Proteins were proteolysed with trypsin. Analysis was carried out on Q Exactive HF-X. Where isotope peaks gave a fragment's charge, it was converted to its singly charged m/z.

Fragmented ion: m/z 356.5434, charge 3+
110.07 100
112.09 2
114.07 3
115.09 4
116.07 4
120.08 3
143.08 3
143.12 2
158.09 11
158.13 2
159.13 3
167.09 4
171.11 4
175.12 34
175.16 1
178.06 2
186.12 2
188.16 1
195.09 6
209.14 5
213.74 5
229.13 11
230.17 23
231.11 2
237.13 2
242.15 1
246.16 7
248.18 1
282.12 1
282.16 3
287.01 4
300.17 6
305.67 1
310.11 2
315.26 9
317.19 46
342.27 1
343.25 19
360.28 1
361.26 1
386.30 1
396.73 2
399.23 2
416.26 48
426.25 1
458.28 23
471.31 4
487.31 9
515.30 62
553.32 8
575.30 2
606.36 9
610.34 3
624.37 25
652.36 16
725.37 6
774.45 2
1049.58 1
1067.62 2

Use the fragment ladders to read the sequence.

For precursor m/z 356.5434 and charge 3+: neutral mass 1066.608 Da.

The y ladder begins at 19.018 (water plus a proton) and is read from the C-terminus:
y1 175.12: +156.10 = R
y2 246.16: +71.04 = A
y3 317.19: +71.03 = A
y4 416.26: +99.07 = V
y5 553.32: +137.06 = H
y6 610.34: +57.02 = G
y7 725.37: +115.03 = perhaps D
Last y ion to whole peptide (MH+): 342.25 = L/I with the terminal +229.16

b series | from N-terminus | start H+ (1.007):
b1 343.25: +342.24 = L/I with the terminal +229.16
b2 458.28: +115.03 = perhaps D
b3 515.30: +57.02 = G
b4 652.36: +137.06 = H

Together the steps give (tmt)-L(115.03 Da)GHVAAR, with each open stretch written as its mass. I and L are not distinguished.

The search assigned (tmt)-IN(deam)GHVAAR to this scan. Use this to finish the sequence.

115.03 = N(deam) (calculated 115.027)
Total: 1066.609 Da calculated, 1066.608 Da from the precursor.

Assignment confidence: 0.99
Annotated peaks: 175.12 y1 +R, 246.16 y2 +A, 317.19 y3 +A, 416.26 y4 +V, 553.32 y5 +H, 610.34 y6 +G, 305.67 y6^2, 725.37 y7 +N(deam), 343.25 b1 +(tmt)-I, 458.28 b2 +N(deam), 515.30 b3 +G, 652.36 b4 +H, 158.09 y1-NH3, 229.13 y2-NH3, 300.17 y3-NH3, 399.23 y4-NH3, 315.26 a1, 487.31 a3, 624.37 a4, 1067.62 precursor, 115.09 int AA-CO, 143.08 int AA, 143.12 int VA-CO, 167.09 int GH-CO, 171.11 int VA, 195.09 int GH, 209.14 int HV-CO, 237.13 int HV, 242.15 int VAA, 310.11 int N(deam)GH, 110.07 immonium H, 112.09 immonium R-NH3, 230.17 tag ion